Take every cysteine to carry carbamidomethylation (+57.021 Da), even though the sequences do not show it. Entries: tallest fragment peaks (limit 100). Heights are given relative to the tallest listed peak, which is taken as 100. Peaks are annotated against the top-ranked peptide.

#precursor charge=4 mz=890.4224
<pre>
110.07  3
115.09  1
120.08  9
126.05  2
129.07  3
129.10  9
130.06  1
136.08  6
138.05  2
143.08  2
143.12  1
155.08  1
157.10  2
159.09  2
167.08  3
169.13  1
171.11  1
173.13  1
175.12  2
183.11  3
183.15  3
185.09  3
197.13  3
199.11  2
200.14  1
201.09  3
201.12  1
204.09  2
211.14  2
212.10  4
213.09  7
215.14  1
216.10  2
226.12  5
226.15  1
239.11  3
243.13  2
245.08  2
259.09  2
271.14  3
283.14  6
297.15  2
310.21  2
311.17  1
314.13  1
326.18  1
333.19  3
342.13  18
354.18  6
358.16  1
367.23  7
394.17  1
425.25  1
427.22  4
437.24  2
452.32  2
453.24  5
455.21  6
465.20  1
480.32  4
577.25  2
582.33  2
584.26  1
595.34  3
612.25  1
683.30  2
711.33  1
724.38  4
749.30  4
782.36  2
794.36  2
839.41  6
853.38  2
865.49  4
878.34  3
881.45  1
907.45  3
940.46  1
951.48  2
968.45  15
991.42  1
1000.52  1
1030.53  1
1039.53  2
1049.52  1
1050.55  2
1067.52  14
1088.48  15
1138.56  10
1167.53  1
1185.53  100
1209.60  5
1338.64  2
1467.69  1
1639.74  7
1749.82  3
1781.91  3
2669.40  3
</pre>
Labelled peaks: 175.12 is y1, 333.19 is y3, 577.25 is y5, 749.30 is y7, 878.34 is y8, 991.42 is y9, 1088.48 is y10, 1185.53 is y11, 1639.74 is y15, 197.13 is b2, 310.21 is b3, 367.23 is b4, 480.32 is b5, 595.34 is b6, 724.38 is b7, 839.41 is b8, 968.45 is b9, 1067.52 is b10, 1138.56 is b11, 1209.60 is b12, 1338.64 is b13, 1749.82 is b17, 216.10 is y4-NH3++, 1167.53 is y11-H2O, 584.26 is y11-H2O++, 1049.52 is b10-H2O, 169.13 is a2, 452.32 is a5, 940.46 is a9, 1039.53 is a10, 115.09 is internal AA-CO, 143.08 is internal AA, 143.12 is internal GL-CO, 171.11 is internal GL, 183.15 is internal IP-CO, 185.09 is internal PD-CO, 201.09 is internal AE, 211.14 is internal IP, 212.10 is internal PN, 213.09 is internal PD, 215.14 is internal EI-CO, 243.13 is internal EI, 245.08 is internal DE, 259.09 is internal EE, 283.14 is internal PNA, 342.13 is internal PDE, 354.18 is internal PNAA, 358.16 is internal IDE, 453.24 is internal PNAAV, 455.21 is internal PDEI
Rank 1: (+26.02)-LGLGIDEDEVAAEEPNAAVPDEIPPLEGDEDASR
Confidence in the match: 85%
PTMs: an acetaldehyde adduct on the N-terminus
Calculated mass: 3557.6533 Da
Precursor error: +2.0 ppm
Share of listed intensity explained: 73%
Cleavages seen: 22 of 33
Protein: Heat shock protein HSP 90-beta (HSP90AB1, P08238)
Residues: 686-719
Taxon: Homo sapiens
Precursor neutral mass: 3557.660 Da
Order not shown by the fragments: L1-G2, E14-A17, A18-V19, P20-I23, G28-D29, E30-D31, A32-S33

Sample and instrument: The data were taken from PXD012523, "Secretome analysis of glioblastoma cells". The sample was sourced from Homo sapiens. Conditions of this sample: strain: LN308 glioblastoma cell line; material: conditioned medium (secretome); medium: serum-free DMEM; extract: ethanol-precipitated proteins, tryptic digest. Protein cleavage by trypsin. The mass spectrometer used for acquisition was Q Exactive.